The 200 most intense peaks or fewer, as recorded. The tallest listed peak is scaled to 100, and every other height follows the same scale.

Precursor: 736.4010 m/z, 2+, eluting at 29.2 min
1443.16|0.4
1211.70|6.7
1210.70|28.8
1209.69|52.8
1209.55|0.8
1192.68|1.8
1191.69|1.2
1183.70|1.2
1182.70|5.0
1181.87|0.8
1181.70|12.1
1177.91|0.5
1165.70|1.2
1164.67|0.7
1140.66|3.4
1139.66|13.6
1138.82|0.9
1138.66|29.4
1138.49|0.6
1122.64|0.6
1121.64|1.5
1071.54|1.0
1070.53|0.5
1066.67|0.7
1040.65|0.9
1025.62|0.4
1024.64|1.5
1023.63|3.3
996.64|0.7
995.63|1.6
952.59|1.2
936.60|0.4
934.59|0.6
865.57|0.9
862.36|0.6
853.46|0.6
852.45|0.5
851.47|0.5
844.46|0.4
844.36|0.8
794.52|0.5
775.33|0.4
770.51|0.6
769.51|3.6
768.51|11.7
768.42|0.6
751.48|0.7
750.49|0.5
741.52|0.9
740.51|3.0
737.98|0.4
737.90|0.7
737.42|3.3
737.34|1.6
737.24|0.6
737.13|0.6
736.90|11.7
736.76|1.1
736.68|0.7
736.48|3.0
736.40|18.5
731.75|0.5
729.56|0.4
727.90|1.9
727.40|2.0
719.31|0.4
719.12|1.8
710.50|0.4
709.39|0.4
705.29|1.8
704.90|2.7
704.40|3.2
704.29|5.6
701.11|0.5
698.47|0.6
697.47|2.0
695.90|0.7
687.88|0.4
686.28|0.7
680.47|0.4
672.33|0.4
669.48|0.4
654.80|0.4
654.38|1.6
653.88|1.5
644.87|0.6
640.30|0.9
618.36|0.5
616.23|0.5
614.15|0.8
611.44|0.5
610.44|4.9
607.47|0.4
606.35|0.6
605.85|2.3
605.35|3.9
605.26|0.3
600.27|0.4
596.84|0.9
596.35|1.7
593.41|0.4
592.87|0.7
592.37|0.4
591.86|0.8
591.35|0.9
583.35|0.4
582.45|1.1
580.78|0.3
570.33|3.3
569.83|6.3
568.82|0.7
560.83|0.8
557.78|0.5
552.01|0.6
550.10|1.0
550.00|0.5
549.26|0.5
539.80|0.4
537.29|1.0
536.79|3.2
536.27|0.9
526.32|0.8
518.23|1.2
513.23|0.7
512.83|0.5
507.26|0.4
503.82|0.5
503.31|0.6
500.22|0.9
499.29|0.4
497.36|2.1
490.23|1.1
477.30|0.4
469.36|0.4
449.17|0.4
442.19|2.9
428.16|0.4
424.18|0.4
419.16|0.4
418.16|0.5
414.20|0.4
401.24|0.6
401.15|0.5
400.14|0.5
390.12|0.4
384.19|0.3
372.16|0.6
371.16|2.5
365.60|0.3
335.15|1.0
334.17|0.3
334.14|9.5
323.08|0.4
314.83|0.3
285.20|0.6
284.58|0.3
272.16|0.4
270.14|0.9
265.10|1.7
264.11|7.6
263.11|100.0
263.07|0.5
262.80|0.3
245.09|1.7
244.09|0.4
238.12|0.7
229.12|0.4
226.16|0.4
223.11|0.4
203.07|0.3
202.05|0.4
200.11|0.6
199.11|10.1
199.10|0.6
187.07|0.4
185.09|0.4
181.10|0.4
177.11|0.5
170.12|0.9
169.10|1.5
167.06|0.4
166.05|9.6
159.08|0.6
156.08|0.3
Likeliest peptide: KRVIISAPSADAPM(ox)
How sure: almost certain, 99%
Modified residues: oxidation on M14
Intensity explained: 84%
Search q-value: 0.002
Order not fixed by the main ion series: K1-R2, V3-I4
Peak assignments: 166.05 -> y1; 263.11 -> y2; 334.14 -> y3; 449.17 -> y4; 704.29 -> y7; 775.33 -> y8; 862.36 -> y9; 285.20 -> b2; 497.36 -> b4; 610.44 -> b5; 697.47 -> b6; 768.51 -> b7; 865.57 -> b8; 952.59 -> b9; 1023.63 -> b10; 1138.66 -> b11; 569.83 -> b11^2; 1209.69 -> b12; 605.35 -> b12^2; 653.88 -> b13^2; 199.11 -> y2-CH4SO; 245.09 -> y2-H2O; 270.14 -> y3-CH4SO; 640.30 -> y7-CH4SO; 686.28 -> y7-H2O; 593.41 -> b5-NH3; 750.49 -> b7-H2O; 751.48 -> b7-NH3; 934.59 -> b9-H2O; 503.31 -> b10-H2O^2; 1121.64 -> b11-NH3; 560.83 -> b11-H2O^2; 1191.69 -> b12-H2O; 1192.68 -> b12-NH3; 596.35 -> b12-H2O^2; 644.87 -> b13-H2O^2; 469.36 -> a4; 582.45 -> a5; 669.48 -> a6; 740.51 -> a7; 995.63 -> a10; 1181.70 -> a12; 704.40 -> p-CH4SO^2; 727.40 -> p-H2O^2; 736.40 -> p^2; 159.08 -> int(SA); 169.10 -> int(AP); 185.09 -> int(PS); 187.07 -> int(AD); 272.16 -> int(ISA); 371.16 -> int(PSAD); 442.19 -> int(PSADA); 167.06 -> y1 iso1; 200.11 -> y2-CH4SO iso1; 264.11 -> y2 iso1; 335.15 -> y3 iso1; 372.16 -> int(PSAD) iso1; 503.82 -> b10-H2O^2 iso1; 570.33 -> b11^2 iso1; 596.84 -> b12-H2O^2 iso1; 605.85 -> b12^2 iso1; 606.35 -> b12^2 iso2; 611.44 -> b5 iso1; 654.38 -> b13^2 iso1; 698.47 -> b6 iso1; 704.90 -> p-CH4SO^2 iso1; 705.29 -> y7 iso1; 727.90 -> p-H2O^2 iso1; 741.52 -> a7 iso1; 769.51 -> b7 iso1; 770.51 -> b7 iso2; 996.64 -> a10 iso1; 1024.64 -> b10 iso1; 1122.64 -> b11-NH3 iso1; 1139.66 -> b11 iso1; 1140.66 -> b11 iso2; 1182.70 -> a12 iso1; 1183.70 -> a12 iso2; 1210.70 -> b12 iso1; 1211.70 -> b12 iso2

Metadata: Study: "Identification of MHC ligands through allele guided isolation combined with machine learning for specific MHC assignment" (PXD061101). The sample originates from Homo sapiens. The study tests how the acetonitrile concentration used to elute MHC class I ligands from C18 cartridges changes which ligands are recovered, including modified peptides and allele-specific ligands. Immunoprecipitated MHC eluates from one cell line lysate were split and eluted with 5%, 20%, 35%, 50% acetonitrile or a sequential mix. The data also support a new MHC class I ligand prediction algorithm. Sample details: strain: LP-1; material: cell line MHC class I immunopeptides; extract: 50% acetonitrile C18 elution. No digest: the peptides were measured without adding a protease. Instrument: Q Exactive, HCD.